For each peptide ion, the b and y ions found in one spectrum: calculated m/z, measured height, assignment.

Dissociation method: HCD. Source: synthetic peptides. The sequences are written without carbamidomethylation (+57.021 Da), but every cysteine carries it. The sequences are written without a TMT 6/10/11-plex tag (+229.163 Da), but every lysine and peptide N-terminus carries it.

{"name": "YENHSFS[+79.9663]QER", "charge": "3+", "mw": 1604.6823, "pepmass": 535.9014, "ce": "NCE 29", "x": [175.119,304.162,387.193,393.234,417.163,430.709,432.220,485.693,504.243,522.276,542.714,599.219,636.319,716.293,746.287,773.378,833.319], "abundance": [0.33,0.05,0.92,0.06,0.03,0.67,0.17,0.10,0.11,0.37,0.06,0.09,1.00,0.04,0.05,0.07,0.14], "assignment": ["y1+","y2+","b4++","b1+","y6++","b5++","y3+","y7++","b6++","b2+","y8++","y4+","b3+","b9++","y5+","b4+","y6+"]}

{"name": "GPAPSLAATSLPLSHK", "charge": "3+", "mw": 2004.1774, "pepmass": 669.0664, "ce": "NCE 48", "x": [257.171,287.192,300.687,357.229,376.276,384.244,405.755,455.282,513.335,552.334,600.367,639.366,713.451,752.450,810.503,823.488,894.525,995.572,1082.604], "abundance": [0.27,0.20,0.17,0.04,1.00,0.06,0.04,0.83,0.35,0.02,0.37,0.92,0.09,0.37,0.23,0.26,0.11,0.04,0.02], "assignment": ["y2++","b1+","y3++","y4++","y1+","b2+","y5++","b3+","y2+","b4+","y3+","b5+","y4+","b6+","y5+","b7+","b8+","b9+","b10+"]}

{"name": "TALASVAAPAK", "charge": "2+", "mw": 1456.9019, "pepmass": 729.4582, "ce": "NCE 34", "x": [331.218,376.276,402.255,447.313,515.339,544.366,586.376,615.403,673.408,686.440,772.477,785.508,843.514,872.540,914.551,943.577,1056.661,1082.641,1127.699], "abundance": [0.21,0.26,0.35,0.04,0.40,1.00,0.35,0.34,0.35,0.40,0.23,0.10,0.39,0.18,0.30,0.17,0.06,0.02,0.05], "assignment": ["b1+","y1+","b2+","y2+","b3+","y3+","b4+","y4+","b5+","y5+","b6+","y6+","b7+","y7+","b8+","y8+","y9+","b10+","y10+"]}

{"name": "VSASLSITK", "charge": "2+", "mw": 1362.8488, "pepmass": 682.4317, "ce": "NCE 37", "x": [329.239,376.276,416.271,477.323,487.308,574.340,590.407,677.440,687.424,774.456,790.524,877.556,887.540,948.593,988.588,1035.625], "abundance": [1.00,0.74,0.52,0.82,0.42,0.65,0.35,0.80,0.46,0.68,0.27,0.37,0.22,0.21,0.16,0.74], "assignment": ["b1+","y1+","b2+","y2+","b3+","b4+","y3+","y4+","b5+","b6+","y5+","y6+","b7+","y7+","b8+","y8+"]}

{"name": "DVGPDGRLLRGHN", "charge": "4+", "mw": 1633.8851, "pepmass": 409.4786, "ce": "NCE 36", "x": [133.061,270.120,308.182,327.141,345.197,355.209,378.876,397.883,433.259,436.924,444.266,455.932,461.770,463.748,483.242,501.287,501.618,519.284,520.290,567.810,596.326,645.855,683.394,709.410,713.367], "abundance": [0.12,0.02,0.31,0.02,1.00,0.01,0.08,0.03,0.03,0.03,0.36,0.02,0.30,0.01,0.01,0.29,0.04,0.15,0.02,0.11,0.11,0.01,0.02,0.02,0.12], "assignment": ["y1+","y2+","y8+++","y3+","b1+","y6++","y10+++","y11+++","y7++","b10+++","b2+","b11+++","y8++","b7++","y4+","b3+","b12+++","y9++","b8++","y10++","y5+","y12++","b11++","y6+","b5+"]}

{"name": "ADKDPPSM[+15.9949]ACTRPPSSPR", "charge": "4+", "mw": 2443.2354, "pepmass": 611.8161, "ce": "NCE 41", "x": [175.119,272.172,301.207,320.674,387.250,398.725,416.234,444.763,449.249,493.290,529.264,543.289,564.783,585.332,640.341,658.850,694.368,778.869,888.519], "abundance": [0.05,0.03,0.02,0.03,0.02,0.03,0.07,1.00,0.02,0.05,0.01,0.04,0.03,0.03,0.20,0.01,0.02,0.04,0.05], "assignment": ["y1+","y2+","b1+","y6++","b3++","y7++","b2+","b4++","y8++","b5++","y9++","y5+","y10++","b7++","y6+","b8++","b9++","y14++","b4+"]}

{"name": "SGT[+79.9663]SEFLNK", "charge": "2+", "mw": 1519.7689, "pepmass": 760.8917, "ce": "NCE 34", "x": [317.202,374.224,376.276,490.319,555.238,603.403,750.471,771.312,879.514,918.381,966.546], "abundance": [0.43,0.29,0.80,0.82,0.09,0.48,0.59,0.09,0.18,0.09,1.00], "assignment": ["b1+","b2+","y1+","y2+","b3+","y3+","y4+","b5+","y5+","b6+","y6+"]}

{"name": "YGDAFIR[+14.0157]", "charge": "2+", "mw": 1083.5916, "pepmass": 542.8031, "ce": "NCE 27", "x": [189.135,393.234,520.324,565.282,636.319,692.373,783.387,896.472], "abundance": [0.61,0.11,1.00,0.90,0.10,0.11,0.41,0.40], "assignment": ["y1+","b1+","y4+","b3+","b4+","y6+","b5+","b6+"]}

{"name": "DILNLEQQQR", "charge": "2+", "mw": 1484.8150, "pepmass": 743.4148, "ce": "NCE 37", "x": [175.119,303.178,345.197,431.236,458.281,559.295,571.365,685.408,688.337,798.492,801.421,915.464,927.535,1028.548,1055.593,1141.632,1183.652], "abundance": [0.40,0.09,1.00,0.06,0.53,0.37,0.41,0.79,0.13,0.35,0.14,0.31,0.45,0.36,0.18,0.54,0.07], "assignment": ["y1+","y2+","b1+","y3+","b2+","y4+","b3+","b4+","y5+","b5+","y6+","y7+","b6+","y8+","b7+","y9+","b8+"]}

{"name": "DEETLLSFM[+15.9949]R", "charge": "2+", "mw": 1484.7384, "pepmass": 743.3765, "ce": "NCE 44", "x": [175.119,335.173,345.197,474.240,603.282,704.330,817.414,930.498,1017.530], "abundance": [1.00,0.01,0.74,0.41,0.52,0.77,0.46,0.16,0.06], "assignment": ["y1+","y5++","b1+","b2+","b3+","b4+","b5+","b6+","b7+"]}

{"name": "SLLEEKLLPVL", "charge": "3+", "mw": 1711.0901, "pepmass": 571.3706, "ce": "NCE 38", "x": [132.102,231.170,317.202,328.223,430.286,543.370,579.860,636.402,672.413,692.944,791.005,801.456], "abundance": [0.06,0.07,0.03,0.28,0.18,0.19,0.98,1.00,0.07,0.70,0.02,0.06], "assignment": ["y1+","y2+","b1+","y3+","b2+","b3+","b6++","b7++","b4+","b8++","b10++","b5+"]}

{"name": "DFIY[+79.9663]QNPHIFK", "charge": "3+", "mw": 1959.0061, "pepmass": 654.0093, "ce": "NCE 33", "x": [345.197,376.276,387.247,435.774,492.266,492.795,523.344,605.350,636.428,662.800,678.339,719.342,734.881,773.487,792.876,808.415,848.379,870.540,976.438,984.583,1090.481], "abundance": [0.24,0.32,0.24,0.76,0.08,0.03,1.00,0.28,0.91,0.47,0.04,0.15,0.03,0.17,0.03,0.09,0.14,0.13,0.15,0.03,0.50], "assignment": ["b1+","y1+","y4++","y5++","b2+","y6++","y2+","b3+","y3+","b8++","y8++","b9++","y9++","y4+","b10++","y10++","b4+","y5+","b5+","y6+","b6+"]}

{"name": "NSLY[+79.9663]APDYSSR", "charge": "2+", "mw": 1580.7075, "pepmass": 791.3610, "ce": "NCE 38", "x": [175.119,262.151,314.140,344.213,349.183,431.245,512.246,544.329,627.273,724.326,787.359,795.363,858.396,1038.393,1070.476,1151.477,1233.539,1238.509], "abundance": [0.26,0.09,0.02,0.35,0.12,0.26,1.00,0.24,0.02,0.16,0.23,0.10,0.22,0.05,0.20,0.04,0.01,0.06], "assignment": ["y1+","y2+","y5++","b1+","y3+","b2+","y4+","b3+","y5+","y6+","b4+","y7+","b5+","y8+","b7+","y9+","b8+","y10+"]}

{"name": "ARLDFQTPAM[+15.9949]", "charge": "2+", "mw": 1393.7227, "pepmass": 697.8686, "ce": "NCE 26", "x": [166.053,237.090,301.207,334.143,416.748,435.191,457.308,480.777,531.301,563.249,570.393,579.827,615.346,685.419,710.318,832.488,960.546,1061.594,1229.684], "abundance": [0.27,0.09,0.01,1.00,0.01,0.17,0.02,0.10,0.43,0.02,0.03,0.10,0.74,0.53,0.13,0.06,0.22,0.73,0.15], "assignment": ["y1+","y2+","b1+","y3+","b5++","y4+","b2+","b6++","b7++","y5+","b3+","b8++","b9++","b4+","y6+","b5+","b6+","b7+","b9+"]}